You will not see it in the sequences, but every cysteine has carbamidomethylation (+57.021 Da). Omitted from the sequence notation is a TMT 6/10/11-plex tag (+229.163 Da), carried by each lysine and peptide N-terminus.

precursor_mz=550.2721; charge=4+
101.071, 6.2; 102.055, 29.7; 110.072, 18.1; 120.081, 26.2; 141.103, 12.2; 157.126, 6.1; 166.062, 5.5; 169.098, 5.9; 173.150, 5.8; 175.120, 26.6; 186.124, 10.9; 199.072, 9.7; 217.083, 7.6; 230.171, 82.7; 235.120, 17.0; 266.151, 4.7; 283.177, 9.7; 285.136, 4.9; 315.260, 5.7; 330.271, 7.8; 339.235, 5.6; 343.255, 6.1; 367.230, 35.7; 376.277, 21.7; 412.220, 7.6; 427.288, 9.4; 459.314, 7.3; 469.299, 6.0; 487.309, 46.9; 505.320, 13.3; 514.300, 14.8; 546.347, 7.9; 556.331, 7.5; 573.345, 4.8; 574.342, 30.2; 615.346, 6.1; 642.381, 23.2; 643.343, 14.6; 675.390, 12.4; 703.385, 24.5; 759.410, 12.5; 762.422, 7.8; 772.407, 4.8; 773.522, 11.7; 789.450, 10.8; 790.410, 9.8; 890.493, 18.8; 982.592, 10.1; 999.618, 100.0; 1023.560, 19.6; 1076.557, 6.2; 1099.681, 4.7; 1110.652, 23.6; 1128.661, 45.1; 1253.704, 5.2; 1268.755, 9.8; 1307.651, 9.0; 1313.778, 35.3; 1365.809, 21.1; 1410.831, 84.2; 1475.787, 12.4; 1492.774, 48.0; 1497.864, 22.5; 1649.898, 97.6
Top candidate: HFESQSDDPHFHEK
How sure: 99%
Mods: only the fixed ones; Monoisotopic mass: 2197.0594 Da; Intensity explained: 30%; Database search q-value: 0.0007; Source protein: Caspase-7 (CASP7, P55210); Species: Homo sapiens; Residues the ladder does not order: S4-D8, P9-H10
Labelled peaks:
101.071, 6.2 [imm Q]; 102.055, 29.7 [imm E]; 110.072, 18.1 [imm H]; 120.081, 26.2 [imm F]; 141.103, 12.2 [unassigned]; 157.126, 6.1 [unassigned]; 166.062, 5.5 [unassigned]; 169.098, 5.9 [unassigned]; 173.150, 5.8 [unassigned]; 175.120, 26.6 [unassigned]; 186.124, 10.9 [unassigned]; 199.072, 9.7 [unassigned]; 217.083, 7.6 [unassigned]; 230.171, 82.7 [tag ion]; 235.120, 17.0 [unassigned]; 266.151, 4.7 [unassigned]; 283.177, 9.7 [unassigned]; 285.136, 4.9 [unassigned]; 315.260, 5.7 [unassigned]; 330.271, 7.8 [unassigned]; 339.235, 5.6 [a1]; 343.255, 6.1 [unassigned]; 367.230, 35.7 [b1]; 376.277, 21.7 [y1]; 412.220, 7.6 [unassigned]; 427.288, 9.4 [unassigned]; 459.314, 7.3 [unassigned]; 469.299, 6.0 [unassigned]; 487.309, 46.9 [y2-H2O]; 505.320, 13.3 [y2]; 514.300, 14.8 [b2]; 546.347, 7.9 [unassigned]; 556.331, 7.5 [unassigned]; 573.345, 4.8 [unassigned]; 574.342, 30.2 [unassigned]; 615.346, 6.1 [a3]; 642.381, 23.2 [y3]; 643.343, 14.6 [b3]; 675.390, 12.4 [unassigned]; 703.385, 24.5 [unassigned]; 759.410, 12.5 [unassigned]; 762.422, 7.8 [unassigned]; 772.407, 4.8 [unassigned]; 773.522, 11.7 [unassigned]; 789.450, 10.8 [y4]; 790.410, 9.8 [unassigned]; 890.493, 18.8 [unassigned]; 982.592, 10.1 [unassigned]; 999.618, 100.0 [unassigned]; 1023.560, 19.6 [y6]; 1076.557, 6.2 [unassigned]; 1099.681, 4.7 [unassigned]; 1110.652, 23.6 [unassigned]; 1128.661, 45.1 [unassigned]; 1253.704, 5.2 [unassigned]; 1268.755, 9.8 [unassigned]; 1307.651, 9.0 [unassigned]; 1313.778, 35.3 [unassigned]; 1365.809, 21.1 [unassigned]; 1410.831, 84.2 [unassigned]; 1475.787, 12.4 [unassigned]; 1492.774, 48.0 [unassigned]; 1497.864, 22.5 [unassigned]; 1649.898, 97.6 [unassigned]

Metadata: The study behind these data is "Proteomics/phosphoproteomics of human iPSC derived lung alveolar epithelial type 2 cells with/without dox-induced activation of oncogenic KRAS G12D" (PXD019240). Origin (species): Homo sapiens. Digestion was done with trypsin. Spectra were acquired on Q Exactive HF-X. The peak lists were processed by MaxQuant, which moves fragments of known charge to their 1+ m/z.